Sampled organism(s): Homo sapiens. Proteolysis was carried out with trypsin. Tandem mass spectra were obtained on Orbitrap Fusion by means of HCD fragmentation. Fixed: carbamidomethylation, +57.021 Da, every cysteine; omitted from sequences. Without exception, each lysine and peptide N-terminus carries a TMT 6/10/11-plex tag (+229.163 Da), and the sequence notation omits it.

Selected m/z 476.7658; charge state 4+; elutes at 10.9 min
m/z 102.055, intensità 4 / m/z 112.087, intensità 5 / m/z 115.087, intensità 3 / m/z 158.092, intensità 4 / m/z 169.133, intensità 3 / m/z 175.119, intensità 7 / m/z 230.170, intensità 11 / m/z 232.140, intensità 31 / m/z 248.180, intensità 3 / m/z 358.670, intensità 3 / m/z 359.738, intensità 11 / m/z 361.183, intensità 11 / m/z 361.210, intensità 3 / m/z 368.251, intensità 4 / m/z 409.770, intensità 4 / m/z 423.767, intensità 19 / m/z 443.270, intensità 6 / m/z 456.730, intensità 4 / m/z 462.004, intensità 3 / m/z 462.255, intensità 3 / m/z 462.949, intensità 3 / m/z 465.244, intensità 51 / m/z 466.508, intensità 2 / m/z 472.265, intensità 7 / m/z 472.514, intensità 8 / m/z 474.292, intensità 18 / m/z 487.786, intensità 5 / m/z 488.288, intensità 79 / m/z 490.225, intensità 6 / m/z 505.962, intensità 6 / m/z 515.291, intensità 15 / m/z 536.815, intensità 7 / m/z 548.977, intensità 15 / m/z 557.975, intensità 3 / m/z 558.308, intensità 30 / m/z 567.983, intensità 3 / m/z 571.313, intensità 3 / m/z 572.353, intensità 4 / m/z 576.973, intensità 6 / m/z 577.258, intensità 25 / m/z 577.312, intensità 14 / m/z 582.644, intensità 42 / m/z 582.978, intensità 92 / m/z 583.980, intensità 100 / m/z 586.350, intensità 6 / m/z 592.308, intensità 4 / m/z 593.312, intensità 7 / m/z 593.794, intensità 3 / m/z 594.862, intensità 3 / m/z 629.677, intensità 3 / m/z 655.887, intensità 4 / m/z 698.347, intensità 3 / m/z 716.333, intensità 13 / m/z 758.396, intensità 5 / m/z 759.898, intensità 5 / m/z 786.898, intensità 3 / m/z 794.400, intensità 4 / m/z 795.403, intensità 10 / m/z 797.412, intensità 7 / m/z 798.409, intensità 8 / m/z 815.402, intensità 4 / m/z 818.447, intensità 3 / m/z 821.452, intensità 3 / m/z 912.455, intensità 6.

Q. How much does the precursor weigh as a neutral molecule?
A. That works out to 1903.034 Da: (m/z − 1.00728) × 4.

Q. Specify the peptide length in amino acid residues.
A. 12 amino acid residues.

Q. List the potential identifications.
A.
* MKQEPVRSEEGR, very strong

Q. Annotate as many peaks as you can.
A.
- 175.119: y1
- 232.140: y2
- 361.183: y3
- 490.225: y4
- 577.258: y5
- 465.244: y8++
- 593.794: y10++
- 361.210: b1
- 359.738: b2++
- 423.767: b3++
- 488.288: b4++
- 536.815: b5++
- 586.350: b6++
- 443.270: b7+++
- 515.291: b9+++
- 558.308: b10+++
- 577.312: b11+++
- 158.092: y1-NH3
- 716.333: y6-NH3
- 358.670: y6-NH3++
- 815.402: y7-NH3
- 912.455: y8-NH3
- 456.730: y8-NH3++
- 655.887: b7-NH3++
- 472.265: parent-H2O++++
- 472.514: parent-NH3++++
- 698.347: internal-PVRSEE
- 102.055: imm. E
- 112.087: imm. R-NH3
- 230.170: cleaved tag

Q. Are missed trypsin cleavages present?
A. Cleavage was missed after K2 and R7, for a total of 2.